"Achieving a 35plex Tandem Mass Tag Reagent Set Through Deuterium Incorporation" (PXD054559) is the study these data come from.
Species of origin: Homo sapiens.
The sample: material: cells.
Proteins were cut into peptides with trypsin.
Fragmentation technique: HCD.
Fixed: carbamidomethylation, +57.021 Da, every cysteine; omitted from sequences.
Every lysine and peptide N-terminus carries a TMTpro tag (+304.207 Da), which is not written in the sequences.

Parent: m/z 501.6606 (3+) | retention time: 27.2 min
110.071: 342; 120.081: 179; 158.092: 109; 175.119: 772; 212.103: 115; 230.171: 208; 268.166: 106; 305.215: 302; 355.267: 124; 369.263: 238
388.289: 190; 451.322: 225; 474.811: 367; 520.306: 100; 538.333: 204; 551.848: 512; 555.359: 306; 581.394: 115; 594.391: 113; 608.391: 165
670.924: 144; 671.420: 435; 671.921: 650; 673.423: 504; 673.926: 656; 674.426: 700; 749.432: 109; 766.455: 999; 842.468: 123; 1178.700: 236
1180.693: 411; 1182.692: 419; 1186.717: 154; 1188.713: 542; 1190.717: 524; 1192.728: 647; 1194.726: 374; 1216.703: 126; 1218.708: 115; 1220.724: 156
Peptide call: KPNPGLIR [almost certain]
Molecular formula: C56[13C]14H121N15[15N]4O16 | Calculated mass: 1501.9590 Da | Error: +0.7 ppm | Explained intensity: 33% | Cleavages seen: 5 of 7 | Residues the ladder does not order: P2-N3, P4-G5
Ions assigned:
175.119	y1
555.359	y5
766.455	y7
369.263	b1^2+
474.811	b3^2+
551.848	b5^2+
608.391	b6^2+
158.092	y1-NH3
538.333	y5-NH3
749.432	y7-NH3
268.166	internal PGL
305.215	tag ion